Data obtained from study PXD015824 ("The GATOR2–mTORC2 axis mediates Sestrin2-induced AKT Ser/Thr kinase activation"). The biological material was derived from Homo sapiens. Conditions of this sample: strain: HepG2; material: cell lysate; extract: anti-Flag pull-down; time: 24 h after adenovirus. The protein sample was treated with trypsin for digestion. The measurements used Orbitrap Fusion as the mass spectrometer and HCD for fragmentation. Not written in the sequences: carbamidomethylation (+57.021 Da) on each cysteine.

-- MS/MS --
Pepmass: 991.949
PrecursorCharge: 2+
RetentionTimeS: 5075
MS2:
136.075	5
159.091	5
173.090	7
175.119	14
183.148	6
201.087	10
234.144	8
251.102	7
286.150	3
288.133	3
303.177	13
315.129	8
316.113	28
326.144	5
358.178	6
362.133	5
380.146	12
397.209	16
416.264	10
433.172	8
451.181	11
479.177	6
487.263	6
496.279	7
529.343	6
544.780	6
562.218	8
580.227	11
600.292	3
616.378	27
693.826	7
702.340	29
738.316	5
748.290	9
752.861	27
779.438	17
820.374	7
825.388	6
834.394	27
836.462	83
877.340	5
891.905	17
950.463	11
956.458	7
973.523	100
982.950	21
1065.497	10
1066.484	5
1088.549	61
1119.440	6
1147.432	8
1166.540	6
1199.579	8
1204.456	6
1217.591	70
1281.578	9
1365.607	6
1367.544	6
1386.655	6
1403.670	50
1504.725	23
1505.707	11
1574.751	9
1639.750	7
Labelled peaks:
973.523 → y8
836.462 → y7
1217.591 → y10
1088.549 → y9
1403.670 → y11
702.340 → y11++
316.113 → b3
616.378 → y5
834.394 → y13++
752.861 → y12++
1504.725 → y12
982.950 → precursor-H2O++
891.905 → y14++
779.438 → y6
175.119 → y1
303.177 → y2
380.146 → internal DYT
451.181 → a4
580.227 → b5
201.087 → b2
416.264 → y3
748.290 → b6-H2O
562.218 → b5-H2O
1147.432 → b9
1199.579 → y10-H2O
693.826 → y11-NH3++
173.090 → a2
251.102 → internal YS
529.343 → y4
825.388 → y13-H2O++
1204.456 → b10
1119.440 → a9
487.263 → y8++
479.177 → b4
1386.655 → y11-NH3
544.780 → y9++
136.075 → imm(Y)
159.091 → imm(W)
362.133 → internal DYT-H2O
877.340 → b7-H2O
288.133 → internal TW
286.150 → y2-NH3
600.292 → y10-H2O++
Matches:
1. AQ[+0.9840]DYTWEDHGYSLIQR [high]
Formula: C88H123N23O30 | Share of listed intensity explained: 83% | Protein: Sestrin-2 (SESN2, P58004) | Location: 339-354 | Taxon: Homo sapiens | Neutral mass: 1981.883 Da | Order not fixed by the main ion series: A1-Q2